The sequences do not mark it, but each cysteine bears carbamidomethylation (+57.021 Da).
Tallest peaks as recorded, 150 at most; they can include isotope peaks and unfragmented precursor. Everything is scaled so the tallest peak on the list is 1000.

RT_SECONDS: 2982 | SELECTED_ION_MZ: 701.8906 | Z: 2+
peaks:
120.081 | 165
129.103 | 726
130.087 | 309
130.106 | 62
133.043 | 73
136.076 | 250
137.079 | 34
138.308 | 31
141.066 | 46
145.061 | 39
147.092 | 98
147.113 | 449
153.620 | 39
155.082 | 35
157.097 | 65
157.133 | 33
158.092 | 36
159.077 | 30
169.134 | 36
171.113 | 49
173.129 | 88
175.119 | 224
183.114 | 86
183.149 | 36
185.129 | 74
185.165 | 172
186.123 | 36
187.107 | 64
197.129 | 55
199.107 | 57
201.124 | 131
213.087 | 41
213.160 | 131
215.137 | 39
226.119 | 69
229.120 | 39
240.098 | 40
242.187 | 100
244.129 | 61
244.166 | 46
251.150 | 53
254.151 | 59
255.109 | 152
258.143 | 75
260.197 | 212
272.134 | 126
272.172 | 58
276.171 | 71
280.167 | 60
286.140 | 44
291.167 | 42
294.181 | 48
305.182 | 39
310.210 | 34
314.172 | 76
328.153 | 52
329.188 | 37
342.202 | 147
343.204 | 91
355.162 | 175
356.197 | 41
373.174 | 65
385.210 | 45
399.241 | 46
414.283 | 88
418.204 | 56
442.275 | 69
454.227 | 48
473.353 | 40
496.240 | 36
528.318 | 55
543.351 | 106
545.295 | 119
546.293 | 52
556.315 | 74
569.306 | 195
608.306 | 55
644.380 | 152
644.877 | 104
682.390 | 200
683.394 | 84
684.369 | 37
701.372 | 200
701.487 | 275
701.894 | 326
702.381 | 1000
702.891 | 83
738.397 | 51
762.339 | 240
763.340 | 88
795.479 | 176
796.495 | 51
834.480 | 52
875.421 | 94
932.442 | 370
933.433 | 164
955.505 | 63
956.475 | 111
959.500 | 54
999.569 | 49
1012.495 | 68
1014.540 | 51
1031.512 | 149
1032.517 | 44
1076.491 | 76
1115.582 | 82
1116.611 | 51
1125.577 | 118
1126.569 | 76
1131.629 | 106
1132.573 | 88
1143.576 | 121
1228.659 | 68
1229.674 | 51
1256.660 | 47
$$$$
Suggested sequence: DRPTVIICSTIK, firm, 99%
Elemental formula: C60H107N17O19S
Explained intensity: 33%
Cleavages seen: 8 of 11
Precursor neutral mass: 1401.767 Da
Ion assignments: 147.113 [y1], 260.197 [y2], 608.306 [y5], 834.480 [y7], 1131.629 [y10], 644.380 [y11²⁺], 272.134 [b2], 569.306 [b5], 682.390 [b6], 795.479 [b7], 955.505 [b8], 1143.576 [b10], 1256.660 [b11], 129.103 [y1-H2O], 130.087 [y1-NH3], 242.187 [y2-H2O], 255.109 [b2-NH3], 1125.577 [b10-H2O], 1115.582 [a10], 701.894 [p²⁺], 133.043 [immonium C(cam)], 130.106 [y1-H2O isotope], 644.877 [y11²⁺ isotope], 683.394 [b6 isotope]

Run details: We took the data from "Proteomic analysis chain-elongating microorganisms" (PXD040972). Sample conditions: organism: Clostridium kluyveri-dominated enrichment culture; material: cell pellet; medium: mineral medium. Enzymatic digestion was performed using trypsin. Instrument = Q Exactive; fragmentation = HCD.